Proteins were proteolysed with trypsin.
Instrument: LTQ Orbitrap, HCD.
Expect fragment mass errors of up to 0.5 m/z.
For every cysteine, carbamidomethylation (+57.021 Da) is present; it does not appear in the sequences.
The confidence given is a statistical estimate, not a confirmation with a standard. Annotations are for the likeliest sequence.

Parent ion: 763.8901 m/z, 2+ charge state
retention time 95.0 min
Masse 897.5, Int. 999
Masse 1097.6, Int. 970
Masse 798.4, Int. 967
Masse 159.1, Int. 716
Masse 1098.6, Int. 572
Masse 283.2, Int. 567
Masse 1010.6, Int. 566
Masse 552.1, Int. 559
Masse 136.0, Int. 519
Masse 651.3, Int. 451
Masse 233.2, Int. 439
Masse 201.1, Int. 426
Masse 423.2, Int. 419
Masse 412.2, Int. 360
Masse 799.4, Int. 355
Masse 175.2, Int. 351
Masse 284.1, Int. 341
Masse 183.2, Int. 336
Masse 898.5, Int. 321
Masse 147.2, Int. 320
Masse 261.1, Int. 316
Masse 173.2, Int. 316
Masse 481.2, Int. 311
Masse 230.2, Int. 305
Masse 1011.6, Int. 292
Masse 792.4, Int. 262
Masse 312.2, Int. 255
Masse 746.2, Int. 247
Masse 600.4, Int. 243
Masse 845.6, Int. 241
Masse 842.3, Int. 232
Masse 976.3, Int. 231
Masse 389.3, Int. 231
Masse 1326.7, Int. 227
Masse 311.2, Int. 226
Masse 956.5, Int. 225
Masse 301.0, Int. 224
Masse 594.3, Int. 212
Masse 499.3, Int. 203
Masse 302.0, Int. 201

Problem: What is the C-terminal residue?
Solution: Lysine [K].

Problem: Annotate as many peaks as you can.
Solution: 147.2: y1 +K, 423.2: y3 +FE, 552.1: y4 +E, 651.3: y5 +V, 798.4: y6 +F, 897.5: y7 +V, 1010.6: y8 +L, 1097.6: y9 +S, 1326.7: y11 +TQ, 201.1: b2 +EA, 183.2: b2-H2O, 412.2: b4-H2O, 499.3: b5-H2O, 173.2: a2, 799.4: y6 isotope, 898.5: y7 isotope, 1011.6: y8 isotope, 1098.6: y9 isotope

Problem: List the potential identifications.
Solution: EATQSLVFVEFEK
Match probability: 99%

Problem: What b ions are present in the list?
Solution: b2.

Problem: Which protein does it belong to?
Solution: Vitellogenin 2 (vtg2, Q1MTC4), residues 257 to 269.